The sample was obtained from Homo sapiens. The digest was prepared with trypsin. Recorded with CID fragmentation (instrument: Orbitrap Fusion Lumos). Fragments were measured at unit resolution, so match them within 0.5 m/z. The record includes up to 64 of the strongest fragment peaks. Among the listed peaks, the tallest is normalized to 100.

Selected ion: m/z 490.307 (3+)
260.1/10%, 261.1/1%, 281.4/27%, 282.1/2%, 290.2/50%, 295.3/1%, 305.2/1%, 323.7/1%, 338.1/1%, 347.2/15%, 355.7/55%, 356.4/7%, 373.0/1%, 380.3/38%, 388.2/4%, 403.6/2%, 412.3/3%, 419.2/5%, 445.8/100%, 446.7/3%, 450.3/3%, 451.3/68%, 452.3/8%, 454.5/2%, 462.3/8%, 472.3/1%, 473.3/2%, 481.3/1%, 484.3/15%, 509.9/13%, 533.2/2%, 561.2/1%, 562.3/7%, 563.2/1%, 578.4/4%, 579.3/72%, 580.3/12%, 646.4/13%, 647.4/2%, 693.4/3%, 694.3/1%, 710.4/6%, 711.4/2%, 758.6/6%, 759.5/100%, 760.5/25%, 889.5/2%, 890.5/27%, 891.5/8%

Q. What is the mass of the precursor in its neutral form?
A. Multiplying (m/z − 1.00728) by 3 gives a neutral mass of 1467.899 Da.

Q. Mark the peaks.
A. 451.3 y1+; 579.3 y2+; 290.2 y2++; 710.4 y3+; 355.7 y3++; 412.3 y4++; 646.4 b3+; 759.5 b4+; 380.3 b4++; 890.5 b5+; 445.8 b5++; 509.9 b6++; 562.3 y2-NH3+; 693.4 y3-NH3+; 484.3 precursor-H2O+++; 452.3 y1+ 13C; 563.2 y2-NH3+ 13C; 580.3 y2+ 13C; 647.4 b3+ 13C; 694.3 y3-NH3+ 13C; 711.4 y3+ 13C; 760.5 b4+ 13C; 891.5 b5+ 13C

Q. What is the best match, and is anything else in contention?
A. (tmtpro)-LDLLMQK(tmtpro) - 99%

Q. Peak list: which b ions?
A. b3, b4, b5 and b6.